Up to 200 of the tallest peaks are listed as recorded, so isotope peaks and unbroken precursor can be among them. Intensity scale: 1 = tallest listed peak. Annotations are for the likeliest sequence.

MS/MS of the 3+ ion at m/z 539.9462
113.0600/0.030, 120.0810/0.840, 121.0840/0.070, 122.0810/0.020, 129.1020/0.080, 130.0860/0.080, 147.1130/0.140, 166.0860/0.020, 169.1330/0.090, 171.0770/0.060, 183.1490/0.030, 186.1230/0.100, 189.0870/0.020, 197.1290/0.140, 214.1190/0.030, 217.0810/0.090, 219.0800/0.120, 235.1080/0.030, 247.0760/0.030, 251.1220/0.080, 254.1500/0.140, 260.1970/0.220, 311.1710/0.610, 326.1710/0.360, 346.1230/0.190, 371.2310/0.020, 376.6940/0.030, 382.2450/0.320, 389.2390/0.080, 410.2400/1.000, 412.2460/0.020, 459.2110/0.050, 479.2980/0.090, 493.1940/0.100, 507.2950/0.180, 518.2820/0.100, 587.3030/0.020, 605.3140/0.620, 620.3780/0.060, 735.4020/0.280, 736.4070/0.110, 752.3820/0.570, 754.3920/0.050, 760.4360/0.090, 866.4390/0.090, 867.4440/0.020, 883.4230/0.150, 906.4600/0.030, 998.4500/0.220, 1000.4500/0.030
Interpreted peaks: 120.0810 imm(F) | 121.0840 imm(F) M+1 | 129.1020 y1-H2O | 130.0860 y1-NH3 | 147.1130 y1 | 169.1330 a2 | 186.1230 internal-VN-CO | 189.0870 internal-SE-CO | 197.1290 b2 | 214.1190 internal-VN | 217.0810 internal-SE | 219.0800 internal-DM-CO | 235.1080 internal-FS | 247.0760 internal-DM | 260.1970 y2 | 311.1710 b3 | 326.1710 internal-PLD | 346.1230 internal-SEE | 371.2310 y3-H2O | 376.6940 y6++ | 382.2450 a4 | 389.2390 y3 | 410.2400 b4 | 459.2110 internal-SEEI | 479.2980 a5 | 493.1940 internal-FSEE | 507.2950 b5 | 518.2820 y4 | 587.3030 y5-H2O | 605.3140 y5 | 620.3780 b6 | 735.4020 b7 | 736.4070 b7 M+1 | 752.3820 y6 | 866.4390 b8 | 867.4440 b8 M+1 | 883.4230 y7 | 998.4500 y8
Assignment: PVNVPLDMFSEEIK
Match confidence: very strong, 99%
Mods: none
Precursor error: +2.9 ppm
Explained intensity: 92%
Bonds covered: 12 of 13
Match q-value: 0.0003
Source protein: Potassium voltage-gated channel subfamily A member 1 (Kcna1, P16388)
Protein positions: 105-118
Observed mass: 1616.817 Da

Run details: Sample source (organism): Mus musculus. Sample details: material: brain. Peptides were generated by digestion with trypsin. For these measurements the instrument was Q Exactive.